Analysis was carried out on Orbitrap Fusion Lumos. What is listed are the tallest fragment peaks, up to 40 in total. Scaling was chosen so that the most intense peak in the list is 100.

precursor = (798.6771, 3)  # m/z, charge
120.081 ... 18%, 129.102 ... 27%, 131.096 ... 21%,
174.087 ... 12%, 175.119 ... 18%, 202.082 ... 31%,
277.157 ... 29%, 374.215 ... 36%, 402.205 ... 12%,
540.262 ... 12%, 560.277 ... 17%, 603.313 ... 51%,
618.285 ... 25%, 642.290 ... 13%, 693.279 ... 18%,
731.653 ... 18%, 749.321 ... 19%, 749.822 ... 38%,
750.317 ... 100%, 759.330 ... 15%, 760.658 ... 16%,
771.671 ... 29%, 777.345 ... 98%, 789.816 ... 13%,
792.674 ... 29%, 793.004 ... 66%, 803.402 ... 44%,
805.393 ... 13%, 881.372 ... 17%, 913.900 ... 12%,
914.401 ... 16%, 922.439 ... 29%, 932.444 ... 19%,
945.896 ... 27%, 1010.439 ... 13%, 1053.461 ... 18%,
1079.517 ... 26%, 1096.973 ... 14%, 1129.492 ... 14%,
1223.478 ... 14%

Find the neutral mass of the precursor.
Using (m/z − 1.00728) × 3, the mass is 2393.009 Da.

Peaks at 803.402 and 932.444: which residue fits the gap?
Difference 129.042, in line with glutamate (E) (residue mass 129.043).

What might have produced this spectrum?
NSSSKEDESFGM[Oxidation]FEGKEDAQR
Chance of being right: 0.99

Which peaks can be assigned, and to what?
777.345 parent-CH4SO³⁺, 793.004 parent-NH3³⁺, 803.402 y7, 374.215 y3, 202.082 b2, 792.674 parent-H2O³⁺, 945.896 y16²⁺, 1079.517 y9, 618.285 y5, 932.444 y8, 1053.461 y18²⁺, 731.653 y19³⁺, 175.119 y1, 120.081 immonium F, 881.372 y15²⁺, 760.658 y20³⁺, 914.401 y16-CH4SO²⁺ iso1, 759.330 y13²⁺, 1096.973 y19²⁺, 642.290 y11²⁺, 913.900 y16-CH4SO²⁺, 402.205 y7²⁺, 540.262 y9²⁺, 174.087 a2